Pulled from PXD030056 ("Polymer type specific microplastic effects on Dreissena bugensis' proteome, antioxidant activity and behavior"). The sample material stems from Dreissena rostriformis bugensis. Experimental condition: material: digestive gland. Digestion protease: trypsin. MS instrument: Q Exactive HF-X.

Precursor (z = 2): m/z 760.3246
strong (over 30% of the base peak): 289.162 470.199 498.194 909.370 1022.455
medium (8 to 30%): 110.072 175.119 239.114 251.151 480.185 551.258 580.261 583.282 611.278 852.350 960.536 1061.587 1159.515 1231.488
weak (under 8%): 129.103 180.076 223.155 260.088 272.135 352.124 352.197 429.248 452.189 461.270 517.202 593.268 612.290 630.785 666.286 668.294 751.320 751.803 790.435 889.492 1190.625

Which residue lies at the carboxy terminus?
Arginine, R.

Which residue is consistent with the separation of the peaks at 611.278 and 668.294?
The difference is 57.016, which corresponds to glycine (G), residue mass 57.021.

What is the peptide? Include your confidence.
SGDTHLGGEDFDNR
Confidence in the match: secure, 99%

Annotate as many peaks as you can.
175.119 y1+ +R, 289.162 y2+ +N, 551.258 y4+ +FD, 666.286 y5+ +D, 852.350 y7+ +GE, 909.370 y8+ +G, 1022.455 y9+ +L, 1159.515 y10+ +H, 580.261 y10++, 630.785 y11++ +T, 260.088 b3+ +SGD, 498.194 b5+ +TH, 611.278 b6+ +L, 668.294 b7+ +G, 1231.488 b12+, 272.135 y2-NH3+, 480.185 b5-H2O+, 593.268 b6-H2O+, 470.199 a5+, 583.282 a6+, 751.320 precursor-H2O++, 223.155 HL-CO internal, 239.114 TH internal, 251.151 HL internal, 352.197 THL internal, 110.072 immonium H